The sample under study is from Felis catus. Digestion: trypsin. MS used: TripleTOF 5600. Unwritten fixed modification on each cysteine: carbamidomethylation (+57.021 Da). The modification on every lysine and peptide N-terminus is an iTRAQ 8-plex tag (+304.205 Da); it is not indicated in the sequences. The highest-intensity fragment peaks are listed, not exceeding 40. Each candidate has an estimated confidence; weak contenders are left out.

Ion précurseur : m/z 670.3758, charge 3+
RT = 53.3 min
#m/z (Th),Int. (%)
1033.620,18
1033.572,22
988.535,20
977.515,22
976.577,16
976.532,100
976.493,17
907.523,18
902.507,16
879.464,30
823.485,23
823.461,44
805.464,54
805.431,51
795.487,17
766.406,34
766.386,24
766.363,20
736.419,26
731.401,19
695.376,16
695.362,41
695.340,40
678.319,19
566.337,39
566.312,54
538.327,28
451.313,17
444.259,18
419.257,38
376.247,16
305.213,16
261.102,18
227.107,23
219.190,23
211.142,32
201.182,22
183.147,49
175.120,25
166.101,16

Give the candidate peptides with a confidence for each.
NFLGSPLPLAPEFFR, probability 99%

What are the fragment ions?
175.12 [y1], 305.21 [cleaved tag], 419.26 [b1], 538.33 [a2], 678.32 [y5-NH3], 695.36 [y5], 736.42 [b4], 766.39 [y6], 805.46 [b5-H2O], 823.46 [b5], 879.46 [y7], 902.51 [b6-H2O], 976.53 [y8]

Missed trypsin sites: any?
Zero.

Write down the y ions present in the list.
y1, y5, y6, y7 and y8.

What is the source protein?
MACPF domain-containing protein (BRINP3, A0ABI7XHC6), residues 95 to 109.